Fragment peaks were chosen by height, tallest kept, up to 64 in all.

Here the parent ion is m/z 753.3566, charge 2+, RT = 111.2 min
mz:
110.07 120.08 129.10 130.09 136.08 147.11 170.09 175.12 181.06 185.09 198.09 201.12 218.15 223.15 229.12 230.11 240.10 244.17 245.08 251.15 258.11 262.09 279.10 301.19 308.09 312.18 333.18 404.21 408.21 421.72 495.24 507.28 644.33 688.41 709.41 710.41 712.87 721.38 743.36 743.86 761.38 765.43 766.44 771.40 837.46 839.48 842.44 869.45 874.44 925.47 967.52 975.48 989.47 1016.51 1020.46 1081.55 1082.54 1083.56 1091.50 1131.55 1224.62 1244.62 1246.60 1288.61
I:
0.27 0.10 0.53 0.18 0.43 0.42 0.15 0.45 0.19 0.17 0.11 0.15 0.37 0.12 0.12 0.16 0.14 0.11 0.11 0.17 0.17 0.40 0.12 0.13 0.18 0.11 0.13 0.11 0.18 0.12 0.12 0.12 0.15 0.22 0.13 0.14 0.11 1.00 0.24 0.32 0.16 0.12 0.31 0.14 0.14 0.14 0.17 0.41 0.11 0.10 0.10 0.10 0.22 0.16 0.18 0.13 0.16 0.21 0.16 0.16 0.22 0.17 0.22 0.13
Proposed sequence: NM[Oxidation]LDFPQHVSSSK (confidence 99%)
Calculated mass: 1504.6980 Da
Mass error: +0.4 ppm
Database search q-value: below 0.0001
Taxon: Danio rerio
Neutral mass: 1504.699 Da
Order taken from the database: N1-M2, P6-Q7
Annotation: 147.11 [y1+] | 408.21 [y4+] | 507.28 [y5+] | 644.33 [y6+] | 869.45 [y8+] | 1016.51 [y9+] | 1131.55 [y10+] | 1244.62 [y11+] | 262.09 [b2+] | 129.10 [y1-H2O+] | 130.09 [y1-NH3+] | 198.09 [b2-CH4SO+] | 110.07 [immonium H] | 120.08 [immonium F]

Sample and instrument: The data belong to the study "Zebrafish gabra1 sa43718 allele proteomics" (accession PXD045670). Sample source (organism): Danio rerio. TCA precipitation, PreOmics iST tryptic digestion, C18 nanoLC (180 min gradient), Q Exactive Plus DDA top10 positive mode, label-free spectral counts. Recorded for this sample: material: whole brain homogenate. Peptides were generated by digestion with trypsin.